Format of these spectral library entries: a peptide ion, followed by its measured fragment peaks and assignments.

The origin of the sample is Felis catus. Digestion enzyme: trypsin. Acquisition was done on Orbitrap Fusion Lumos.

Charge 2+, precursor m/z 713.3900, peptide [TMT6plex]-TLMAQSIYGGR
1268.6332; 999
230.1692; 920 <tag ion>
178.2369; 883
599.3693; 729
685.4155; 675
861.4630; 494 <b6>
1267.6523; 460
614.3422; 418
376.2743; 380
571.3732; 372
1271.6456; 355
175.1183; 352 <y1>
575.3403; 329 <b3>
273.2116; 321
851.4326; 321 <y8>
1095.5509; 297 <y10>
248.1799; 293
704.3851; 292 <parent-H2O^2+>
982.4733; 261 <y9>
779.4092; 257
969.1112; 249
1270.6532; 248
444.3008; 242 <b2>
681.8663; 230
646.3773; 227 <b4>
418.8507; 218
331.2146; 217 <b1>
782.4147; 214
136.0754; 212 <imm(Y)>
968.4813; 208
547.3517; 208
1116.5480; 207
120.0805; 199
461.5674; 199
406.2657; 193
304.3339; 188
715.1046; 187
200.3871; 185
110.0707; 180
176.1590; 178
174.3172; 178
151.4997; 159
108.5012; 144
149.7319; 131
133.3188; 128
102.0710; 118
110.1809; 117
102.1077; 101
Confidence: 99%

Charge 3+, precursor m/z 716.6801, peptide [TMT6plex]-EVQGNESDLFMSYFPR
230.1702; 999 <tag ion>
473.3289; 796
376.2760; 645
120.0806; 526 <imm(F)>
1088.5067; 420 <b8>
512.8494; 392
529.8168; 384
597.3505; 347
800.3764; 285 <y6>
624.3155; 284
611.3472; 268
947.4441; 268 <y7>
136.0755; 242 <imm(Y)>
248.1810; 225
765.4460; 218
879.5323; 215
1055.0740; 203
655.4349; 200
778.4391; 197
383.7287; 194
383.2268; 193
586.3395; 192 <b3>
110.0711; 179
898.4743; 178
669.3354; 176 <y5>
694.4198; 166
666.3778; 161
178.2383; 158
515.8199; 156
984.9680; 155
572.8527; 155
667.8898; 150
490.3196; 149
878.5289; 142
572.3255; 141
175.1189; 138 <y1>
458.2822; 136 <b2>
714.4114; 136
439.7690; 133
511.2689; 133
962.4272; 133
685.8992; 130
902.5054; 126
586.3831; 125
1024.6882; 124
261.1598; 123
1021.5275; 123
454.2619; 122
558.3456; 121 <a3>
966.5267; 121
331.2185; 120 <a1>
1060.5259; 120 <y8>
169.1334; 119
695.6893; 117
688.4124; 116
1042.5941; 116
488.2573; 114
343.2550; 114
359.2132; 113 <b1>
101.0708; 112 <imm(Q)>
272.1728; 111 <y2>
133.0428; 110
731.4297; 107
505.3185; 106
Confidence: 99%

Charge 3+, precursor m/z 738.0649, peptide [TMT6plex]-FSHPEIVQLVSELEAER
414.2158; 999 <b5^2+>
601.3291; 542 <b3>
833.3990; 404 <y7>
470.7578; 389 <b6^2+>
932.4666; 374 <y8>
400.2184; 346
670.4330; 308
469.7788; 281
376.2755; 270
1045.5508; 245 <y9>
489.3598; 243
1173.6083; 233 <y10>
584.3209; 217 <b8^2+>
557.3487; 216
520.2921; 207 <b7^2+>
456.7602; 205
626.4182; 197
886.5010; 193
227.1022; 179 <PE internal>
573.3342; 168 <a3>
230.1698; 161 <tag ion>
1080.6224; 159
505.2979; 158
120.0805; 146 <imm(F)>
1272.6779; 144 <y11>
464.2701; 134 <b2>
755.4604; 129
938.5485; 128
175.1185; 120 <y1>
1156.5820; 108 <y10-NH3>
827.4242; 107 <b5>
313.7128; 98
340.1863; 97 <PEI internal>
617.3257; 94 <y5>
110.0709; 91 <imm(H)>
985.5666; 85
746.3670; 84 <y6>
375.1986; 77 <y3>
1009.5844; 77
301.1676; 76 <b3^2+>
1227.6913; 75
377.2383; 71 <b1>
940.5052; 71 <b6>
269.1241; 70
540.8168; 69
329.2381; 66
583.3169; 62 <b3-H2O>
1385.7593; 59 <y12>
287.1709; 59
199.1071; 59 <PE-CO internal>
441.2687; 57
528.8054; 56
1039.5747; 55 <b7>
1132.6337; 50
442.3221; 45
1155.5986; 44 <y10-H2O>
640.8655; 44 <b9^2+>
771.9199; 43
136.0751; 42
212.1024; 41
443.7541; 36
341.2161; 36 <IVQ internal>
506.2915; 36
493.2870; 35
Confidence: 99%